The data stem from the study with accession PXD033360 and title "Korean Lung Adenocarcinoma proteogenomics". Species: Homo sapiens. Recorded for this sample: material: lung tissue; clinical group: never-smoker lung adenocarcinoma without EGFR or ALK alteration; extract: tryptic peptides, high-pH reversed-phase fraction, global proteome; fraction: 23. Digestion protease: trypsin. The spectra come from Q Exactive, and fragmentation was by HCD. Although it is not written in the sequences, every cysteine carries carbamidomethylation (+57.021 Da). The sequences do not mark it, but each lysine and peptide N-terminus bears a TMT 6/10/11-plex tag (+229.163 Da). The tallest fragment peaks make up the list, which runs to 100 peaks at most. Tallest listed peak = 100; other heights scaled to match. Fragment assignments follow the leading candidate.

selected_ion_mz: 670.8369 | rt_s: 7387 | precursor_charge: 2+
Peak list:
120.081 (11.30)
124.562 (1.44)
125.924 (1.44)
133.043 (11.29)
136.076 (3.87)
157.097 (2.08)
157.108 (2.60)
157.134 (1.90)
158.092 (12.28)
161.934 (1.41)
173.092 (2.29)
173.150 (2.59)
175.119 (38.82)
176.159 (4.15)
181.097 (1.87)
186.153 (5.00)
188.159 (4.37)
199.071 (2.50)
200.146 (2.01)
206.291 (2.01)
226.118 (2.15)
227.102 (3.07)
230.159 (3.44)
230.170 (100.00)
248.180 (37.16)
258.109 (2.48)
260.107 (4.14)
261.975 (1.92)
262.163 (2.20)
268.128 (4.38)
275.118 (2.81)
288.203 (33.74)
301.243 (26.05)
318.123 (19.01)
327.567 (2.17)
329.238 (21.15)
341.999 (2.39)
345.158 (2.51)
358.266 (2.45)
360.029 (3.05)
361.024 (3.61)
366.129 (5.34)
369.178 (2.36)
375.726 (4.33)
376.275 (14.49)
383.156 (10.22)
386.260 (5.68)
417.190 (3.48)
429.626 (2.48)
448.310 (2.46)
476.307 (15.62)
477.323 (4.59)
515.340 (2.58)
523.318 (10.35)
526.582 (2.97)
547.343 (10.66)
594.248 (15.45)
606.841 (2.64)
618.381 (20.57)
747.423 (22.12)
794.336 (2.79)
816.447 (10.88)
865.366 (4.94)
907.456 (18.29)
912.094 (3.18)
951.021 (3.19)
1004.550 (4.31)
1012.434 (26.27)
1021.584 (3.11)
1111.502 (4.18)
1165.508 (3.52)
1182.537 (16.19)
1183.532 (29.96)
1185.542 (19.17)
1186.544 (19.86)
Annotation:
mz,ion
120.08,F immonium
133.04,C(cam) immonium
157.11,y1-18
158.09,y1-17
175.12,y1
230.17,whole tag
301.24,a1
318.12,y2-17
329.24,b1
417.19,y3-17
448.31,a2
476.31,b2
547.34,b3
594.25,y4
618.38,b4
747.42,b5
865.37,y7
907.46,b6
1012.43,y8
Candidate peptides: {"VFAAECVCR": "99%"}
Modified residues: only the fixed ones | Formula: C54[13C]4H94N15[15N]O16S2 | Theoretical neutral mass: 1339.6580 Da | Bonds covered: 7 of 8 | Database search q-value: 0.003 | Protein match: HEAT repeat-containing protein 5A (HEATR5A, Q86XA9) | Position in protein: 1221-1229 | Neutral mass: 1339.659 Da